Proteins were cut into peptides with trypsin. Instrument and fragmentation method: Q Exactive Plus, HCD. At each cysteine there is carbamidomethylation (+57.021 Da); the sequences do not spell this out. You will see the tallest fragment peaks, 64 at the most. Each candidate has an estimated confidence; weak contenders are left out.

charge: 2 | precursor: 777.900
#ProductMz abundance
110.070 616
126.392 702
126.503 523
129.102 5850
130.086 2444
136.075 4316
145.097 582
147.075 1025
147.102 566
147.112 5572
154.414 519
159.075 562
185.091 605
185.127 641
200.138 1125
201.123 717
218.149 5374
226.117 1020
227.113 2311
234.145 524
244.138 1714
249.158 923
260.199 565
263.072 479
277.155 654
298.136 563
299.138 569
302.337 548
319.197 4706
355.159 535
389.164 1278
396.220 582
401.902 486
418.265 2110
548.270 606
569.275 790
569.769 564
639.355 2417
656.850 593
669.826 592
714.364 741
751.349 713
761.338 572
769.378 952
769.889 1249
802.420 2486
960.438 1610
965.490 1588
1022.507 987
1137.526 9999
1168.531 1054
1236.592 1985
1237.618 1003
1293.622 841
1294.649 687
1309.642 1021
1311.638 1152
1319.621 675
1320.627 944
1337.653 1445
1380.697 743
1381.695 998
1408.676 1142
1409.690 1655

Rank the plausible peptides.
SRPQAVYYGDVTAK
Match confidence: 0.99

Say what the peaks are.
129.102: y(1)-H2O+ | 130.086: y(1)-NH3+ | 136.075: imm Y | 147.112: y(1)+ | 200.138: y(2)-H2O+ | 201.123: y(2)-NH3+ | 218.149: y(2)+ | 226.117: internal PQ | 227.113: b(2)-NH3+ | 244.138: b(2)+ | 319.197: y(3)+ | 396.220: internal PQAV | 418.265: y(4)+ | 569.275: b(10)++ | 639.355: b(6)+ | 769.378: precursor-NH3++ | 802.420: b(7)+ | 965.490: b(8)+ | 1022.507: b(9)+ | 1137.526: b(10)+ | 1236.592: b(11)+ | 1293.622: y(12)-H2O+ | 1294.649: y(12)-NH3+ | 1309.642: a(12)+ | 1311.638: y(12)+ | 1319.621: b(12)-H2O+ | 1320.627: b(12)-NH3+ | 1337.653: b(12)+ | 1408.676: b(13)+ | 1409.690: b(13)+ isotope

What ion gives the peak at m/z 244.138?
m/z 244.138, ion b(2)+, the first 2 residues (SR), charge 1+.